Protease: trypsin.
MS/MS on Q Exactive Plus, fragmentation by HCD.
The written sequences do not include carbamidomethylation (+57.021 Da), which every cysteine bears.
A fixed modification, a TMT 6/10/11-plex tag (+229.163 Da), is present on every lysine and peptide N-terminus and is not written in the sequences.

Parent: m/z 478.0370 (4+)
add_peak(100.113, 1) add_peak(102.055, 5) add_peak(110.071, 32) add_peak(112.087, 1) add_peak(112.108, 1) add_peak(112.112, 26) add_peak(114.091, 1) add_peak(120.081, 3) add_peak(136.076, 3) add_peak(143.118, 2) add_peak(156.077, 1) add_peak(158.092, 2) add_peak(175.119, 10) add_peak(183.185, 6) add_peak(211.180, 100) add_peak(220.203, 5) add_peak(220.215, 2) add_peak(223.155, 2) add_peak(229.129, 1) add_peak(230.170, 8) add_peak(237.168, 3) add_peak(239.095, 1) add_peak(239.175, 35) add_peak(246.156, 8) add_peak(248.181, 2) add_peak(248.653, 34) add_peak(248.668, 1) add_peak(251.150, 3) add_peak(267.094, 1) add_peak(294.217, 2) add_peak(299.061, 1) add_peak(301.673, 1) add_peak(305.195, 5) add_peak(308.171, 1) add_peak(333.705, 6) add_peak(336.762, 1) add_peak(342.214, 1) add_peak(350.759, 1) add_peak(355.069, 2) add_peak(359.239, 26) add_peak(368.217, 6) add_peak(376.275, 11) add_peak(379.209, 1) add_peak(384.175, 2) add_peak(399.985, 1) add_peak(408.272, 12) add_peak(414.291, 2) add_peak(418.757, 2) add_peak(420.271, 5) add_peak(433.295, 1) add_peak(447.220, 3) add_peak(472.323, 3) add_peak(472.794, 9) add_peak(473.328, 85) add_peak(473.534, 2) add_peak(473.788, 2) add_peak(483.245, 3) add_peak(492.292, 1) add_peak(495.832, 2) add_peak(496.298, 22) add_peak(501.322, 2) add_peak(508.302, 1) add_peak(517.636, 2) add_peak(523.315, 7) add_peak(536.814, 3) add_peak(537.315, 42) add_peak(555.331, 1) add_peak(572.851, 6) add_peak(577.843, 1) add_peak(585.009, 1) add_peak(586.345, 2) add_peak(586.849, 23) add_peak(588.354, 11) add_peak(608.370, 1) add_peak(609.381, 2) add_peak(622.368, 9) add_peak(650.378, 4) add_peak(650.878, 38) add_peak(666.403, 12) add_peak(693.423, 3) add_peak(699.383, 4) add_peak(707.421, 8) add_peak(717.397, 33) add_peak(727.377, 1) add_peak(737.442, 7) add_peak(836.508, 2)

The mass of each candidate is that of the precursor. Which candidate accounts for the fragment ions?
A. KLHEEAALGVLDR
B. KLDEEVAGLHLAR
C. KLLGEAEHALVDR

Choice B, KLDEEVAGLHLAR.

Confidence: secure
Fragment assignments:
537.32 → b5²⁺
650.88 → b8²⁺
248.65 → y4²⁺
110.07 → H immonium
359.24 → y3
586.85 → b6²⁺
496.30 → y4
408.27 → b3²⁺
666.40 → y6
175.12 → y1
622.37 → b7²⁺
472.79 → b4²⁺
246.16 → y2
707.42 → b9²⁺
230.17 → intact tag
737.44 → y7
333.71 → y6²⁺
305.20 → y5²⁺
102.06 → E immonium
251.15 → internal-LH
517.64 → b10³⁺
609.38 → y5
473.79 → parent-H2O⁴⁺ 13C
418.76 → y8²⁺
473.53 → parent-H2O⁴⁺
158.09 → y1-NH3
294.22 → b1²⁺
223.16 → internal-LH-CO
836.51 → y8
577.84 → b6-H2O²⁺
555.33 → b11³⁺
112.09 → R-NH3 immonium
379.21 → internal-AGLH
342.21 → y3-NH3
308.17 → internal-GLH
229.13 → y2-NH3
350.76 → b2²⁺